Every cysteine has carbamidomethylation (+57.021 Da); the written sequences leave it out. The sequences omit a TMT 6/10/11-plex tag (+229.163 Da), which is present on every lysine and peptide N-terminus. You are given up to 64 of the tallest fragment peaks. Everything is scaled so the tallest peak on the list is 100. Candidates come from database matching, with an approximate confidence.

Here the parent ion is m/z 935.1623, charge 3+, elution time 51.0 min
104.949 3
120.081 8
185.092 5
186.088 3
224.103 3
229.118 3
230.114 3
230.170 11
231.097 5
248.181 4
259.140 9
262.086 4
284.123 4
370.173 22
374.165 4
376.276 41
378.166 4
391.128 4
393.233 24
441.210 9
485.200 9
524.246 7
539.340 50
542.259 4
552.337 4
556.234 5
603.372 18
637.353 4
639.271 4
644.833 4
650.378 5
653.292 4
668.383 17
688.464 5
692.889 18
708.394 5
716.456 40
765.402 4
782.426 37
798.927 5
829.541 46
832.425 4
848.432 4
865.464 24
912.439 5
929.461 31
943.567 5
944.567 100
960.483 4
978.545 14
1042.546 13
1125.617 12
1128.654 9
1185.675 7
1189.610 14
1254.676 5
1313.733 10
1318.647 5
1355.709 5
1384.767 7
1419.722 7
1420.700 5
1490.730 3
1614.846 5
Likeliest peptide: YPLIIDPSGQATEFIM[+15.9949]NEYK
Reliability: very strong
PTMs: oxidation on M16 | Monoisotopic mass: 2802.4556 Da | Mass error: +3.4 ppm | Cleavages seen: 17 of 19 | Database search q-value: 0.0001 | Neutral mass: 2802.465 Da
Peaks accounted for:
* 120.081 = imm(F)
* 185.092 = int. PS
* 186.088 = int. GQ
* 229.118 = int. ID
* 230.170 = tag ion
* 231.097 = int. TE
* 262.086 = int. M[+15.9949]N
* 370.173 = int. PSGQ
* 376.276 = y1
* 378.166 = int. TEF
* 391.128 = int. M[+15.9949]NE
* 393.233 = b1
* 441.210 = int. PSGQA
* 539.340 = y2
* 542.259 = int. PSGQAT
* 552.337 = int. PLIID
* 603.372 = b3
* 650.378 = y3-H2O
* 668.383 = y3
* 688.464 = a4
* 716.456 = b4
* 765.402 = y4-NH3
* 782.426 = y4
* 829.541 = b5
* 865.464 = y5-CH4SO
* 912.439 = y5-NH3
* 929.461 = y5
* 944.567 = b6
* 978.545 = y6-CH4SO
* 1042.546 = y6
* 1125.617 = y7-CH4SO
* 1128.654 = b8
* 1185.675 = b9
* 1189.610 = y7
* 1313.733 = b10
* 1318.647 = y8
* 1355.709 = y9-CH4SO
* 1384.767 = b11
* 1490.730 = y10
* 1614.846 = b13

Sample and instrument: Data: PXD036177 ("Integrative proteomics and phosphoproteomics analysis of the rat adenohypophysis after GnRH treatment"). The analysed material came from Rattus norvegicus. Experimental condition: material: adenohypophysis; multiplexed conditions: negative control and GnRH (gonadorelin) treated. Digest: trypsin. Acquisition details: instrument Q Exactive HF, fragmentation HCD.